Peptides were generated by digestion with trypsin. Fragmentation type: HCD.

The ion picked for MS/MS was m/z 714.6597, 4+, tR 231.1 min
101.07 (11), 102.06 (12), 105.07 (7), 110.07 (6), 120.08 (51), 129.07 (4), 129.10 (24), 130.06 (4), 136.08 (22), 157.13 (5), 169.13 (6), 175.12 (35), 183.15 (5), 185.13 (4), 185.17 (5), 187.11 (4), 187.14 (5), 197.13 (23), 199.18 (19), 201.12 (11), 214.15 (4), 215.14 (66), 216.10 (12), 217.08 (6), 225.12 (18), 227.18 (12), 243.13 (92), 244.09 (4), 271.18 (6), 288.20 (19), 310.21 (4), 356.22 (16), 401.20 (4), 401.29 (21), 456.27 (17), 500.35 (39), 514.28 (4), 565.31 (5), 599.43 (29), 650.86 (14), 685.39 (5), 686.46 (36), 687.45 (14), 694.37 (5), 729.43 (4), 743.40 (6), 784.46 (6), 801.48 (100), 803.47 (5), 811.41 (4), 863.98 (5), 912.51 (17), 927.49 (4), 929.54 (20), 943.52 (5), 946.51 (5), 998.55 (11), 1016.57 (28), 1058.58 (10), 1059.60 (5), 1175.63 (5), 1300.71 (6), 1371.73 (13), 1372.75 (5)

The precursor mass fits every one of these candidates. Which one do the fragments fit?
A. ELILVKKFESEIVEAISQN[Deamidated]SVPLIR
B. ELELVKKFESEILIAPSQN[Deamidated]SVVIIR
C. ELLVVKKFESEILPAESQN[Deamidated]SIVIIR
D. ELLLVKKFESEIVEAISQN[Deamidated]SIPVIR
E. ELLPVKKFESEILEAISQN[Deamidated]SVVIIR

Select E (ELLPVKKFESEILEAISQN[Deamidated]SVVIIR).

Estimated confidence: firm, 99%
Labelled peaks: y7 (801.48), b2 (243.13), a2 (215.14), immonium F (120.08), y4 (500.35), y6 (686.46), y1 (175.12), y5 (599.43), y9 (1016.57), int(PV) (197.13), y3 (401.29), y8 (929.54), y2 (288.20), int(LL-CO) (199.18), b2-H2O (225.12), y8-NH3 (912.51), y8-H2O²⁺ (456.27), b3 (356.22), b11²⁺ (650.86), int(LL) (227.18), int(SQ) (216.10), a1 (102.06), int(IS) (201.12), immonium Q (101.07), y9-H2O (998.55), int(PV-CO) (169.13), b11 (1300.71), y7-NH3 (784.46), int(ES) (217.08), y2-NH3 (271.18), b15²⁺ (863.98), int(AI-CO) (157.13), int(AI) (185.13), int(QN[Deamidated]) (244.09), int(EAIS) (401.20), int(PVKKFE) (729.43), int(SV) (187.11), int(LPV) (310.21)